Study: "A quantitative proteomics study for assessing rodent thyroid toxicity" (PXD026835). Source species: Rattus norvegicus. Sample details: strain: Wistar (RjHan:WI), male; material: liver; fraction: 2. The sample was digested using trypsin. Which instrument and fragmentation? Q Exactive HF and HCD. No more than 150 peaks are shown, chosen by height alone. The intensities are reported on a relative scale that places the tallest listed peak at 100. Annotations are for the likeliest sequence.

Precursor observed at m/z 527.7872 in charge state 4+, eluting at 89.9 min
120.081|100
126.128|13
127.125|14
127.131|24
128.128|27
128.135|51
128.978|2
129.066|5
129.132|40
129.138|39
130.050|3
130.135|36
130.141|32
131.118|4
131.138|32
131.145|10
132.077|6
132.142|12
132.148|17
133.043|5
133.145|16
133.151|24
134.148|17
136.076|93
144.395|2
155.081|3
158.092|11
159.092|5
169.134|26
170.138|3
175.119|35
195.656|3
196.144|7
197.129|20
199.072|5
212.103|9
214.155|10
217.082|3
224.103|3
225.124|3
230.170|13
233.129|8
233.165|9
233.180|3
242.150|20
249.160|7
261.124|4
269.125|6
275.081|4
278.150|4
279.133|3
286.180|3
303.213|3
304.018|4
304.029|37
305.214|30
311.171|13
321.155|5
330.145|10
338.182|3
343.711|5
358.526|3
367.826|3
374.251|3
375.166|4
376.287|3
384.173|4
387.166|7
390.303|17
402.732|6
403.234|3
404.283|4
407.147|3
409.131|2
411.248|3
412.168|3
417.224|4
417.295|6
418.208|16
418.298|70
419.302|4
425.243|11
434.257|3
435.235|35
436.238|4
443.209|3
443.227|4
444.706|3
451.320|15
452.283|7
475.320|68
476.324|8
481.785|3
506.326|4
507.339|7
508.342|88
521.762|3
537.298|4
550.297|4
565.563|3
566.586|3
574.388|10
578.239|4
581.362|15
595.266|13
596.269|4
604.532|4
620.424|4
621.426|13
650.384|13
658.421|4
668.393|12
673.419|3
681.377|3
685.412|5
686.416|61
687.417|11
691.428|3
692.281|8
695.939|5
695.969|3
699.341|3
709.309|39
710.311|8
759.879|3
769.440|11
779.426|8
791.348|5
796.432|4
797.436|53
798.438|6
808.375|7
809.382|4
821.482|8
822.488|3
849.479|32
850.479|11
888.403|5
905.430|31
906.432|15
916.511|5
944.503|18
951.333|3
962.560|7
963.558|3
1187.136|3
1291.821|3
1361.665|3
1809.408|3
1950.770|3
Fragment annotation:
  175.119 y1 +R
  338.182 y2 +Y
  435.235 y3 +P
  595.266 y4 +C[Carbamidomethyl]
  709.309 y5 +N
  808.375 y6 +V
  905.430 y7 +P
  418.298 b1 +[TMTpro]-L
  475.320 b2 +G
  686.416 b4 +PN
  849.479 b5 +Y
  962.560 b6 +L
  158.092 y1-NH3
  321.155 y2-NH3
  417.224 y3-H2O
  418.208 y3-NH3
  578.239 y4-NH3
  692.281 y5-NH3
  791.348 y6-NH3
  888.403 y7-NH3
  444.706 y7-NH3++
  390.303 a1
  658.421 a4
  821.482 a5
  155.081 internal GP
  169.134 internal PV-CO
  197.129 internal PV
  212.103 internal PN
  214.155 internal LQ-CO
  233.129 internal PY-CO
  242.150 internal LQ
  261.124 internal PY
  269.125 internal GPN
  275.081 internal NC[Carbamidomethyl]
  311.171 internal PVN
  375.166 internal PNY
  452.283 internal LQIP
  133.043 C(cam) immonium
  136.076 Y immonium
  305.214 cleaved tag
  126.128 tag reporter
  127.125 tag reporter
  127.131 tag reporter
  128.128 tag reporter
  128.135 tag reporter
  129.132 tag reporter
  129.138 tag reporter
  130.135 tag reporter
  130.141 tag reporter
  131.138 tag reporter
  131.145 tag reporter
  132.142 tag reporter
  132.148 tag reporter
  133.145 tag reporter
  133.151 tag reporter
  134.148 tag reporter
  170.138 internal PV-CO isotope
  419.302 b1 isotope
  436.238 y3 isotope
  476.324 b2 isotope
  596.269 y4 isotope
  687.417 b4 isotope
  710.311 y5 isotope
  809.382 y6 isotope
  822.488 a5 isotope
  850.479 b5 isotope
  906.432 y7 isotope
  963.558 b6 isotope
Match: [TMTpro]-LGPNYLQIPVNC[Carbamidomethyl]PYR, probability 99%
Modifications: a TMTpro tag on the N-terminus and carbamidomethylation on C12; Precursor mass error: -0.6 ppm; Backbone bonds with an ion: 12 of 14; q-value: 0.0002; Observed mass: 2107.120 Da; Order taken from the database: P3-N4, Q7-I8